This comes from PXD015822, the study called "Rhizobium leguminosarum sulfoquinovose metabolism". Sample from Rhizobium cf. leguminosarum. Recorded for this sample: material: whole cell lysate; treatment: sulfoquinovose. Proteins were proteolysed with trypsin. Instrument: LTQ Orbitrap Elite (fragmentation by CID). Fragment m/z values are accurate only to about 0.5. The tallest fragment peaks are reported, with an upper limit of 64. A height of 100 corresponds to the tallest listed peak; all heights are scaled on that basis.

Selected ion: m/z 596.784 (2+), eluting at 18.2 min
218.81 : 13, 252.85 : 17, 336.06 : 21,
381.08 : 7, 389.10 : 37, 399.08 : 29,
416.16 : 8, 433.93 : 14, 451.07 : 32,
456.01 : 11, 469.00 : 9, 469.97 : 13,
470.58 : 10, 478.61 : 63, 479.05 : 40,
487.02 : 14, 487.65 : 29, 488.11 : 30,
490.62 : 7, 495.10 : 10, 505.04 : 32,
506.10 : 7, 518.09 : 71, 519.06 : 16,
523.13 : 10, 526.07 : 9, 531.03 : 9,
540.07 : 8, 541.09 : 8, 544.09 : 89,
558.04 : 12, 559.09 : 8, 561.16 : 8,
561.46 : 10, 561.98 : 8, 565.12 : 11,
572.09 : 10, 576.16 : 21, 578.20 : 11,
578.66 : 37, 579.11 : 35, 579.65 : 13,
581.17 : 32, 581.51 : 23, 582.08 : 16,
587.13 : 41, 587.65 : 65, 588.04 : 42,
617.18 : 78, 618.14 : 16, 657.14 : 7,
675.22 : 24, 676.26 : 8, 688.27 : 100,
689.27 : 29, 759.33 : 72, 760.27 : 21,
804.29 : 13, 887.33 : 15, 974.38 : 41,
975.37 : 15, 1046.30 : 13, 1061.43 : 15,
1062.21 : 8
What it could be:
1) MSSQAAVEGGQK [99%]
Chemical formula: C47H81N15O19S; Share of listed intensity explained: 52%; Cleavages seen: 9 of 11; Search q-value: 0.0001; Source protein: Uncharacterized protein (ELH90_35445, A0A7M3DJJ7); Position in protein: 64-75; Stretches of unproven order: G9-Q11
Annotation: {"y4": 389.10, "y5": 518.09, "y6": 617.18, "y7": 688.27, "y8": 759.33, "y9": 887.33, "y10": 974.38, "y10^2+": 487.65, "y11": 1061.43, "b4": 433.93, "b5": 505.04, "b6": 576.16, "b7": 675.22, "b8": 804.29, "b11": 1046.30, "b4-H2O": 416.16, "b5-H2O": 487.02, "b5-NH3": 488.11, "b7-H2O": 657.14, "precursor-H2O^2+": 587.65, "b5 isotope": 506.10, "y5 isotope": 519.06, "y6 isotope": 618.14, "b7 isotope": 676.26, "y7 isotope": 689.27, "y8 isotope": 760.27, "y10 isotope": 975.37}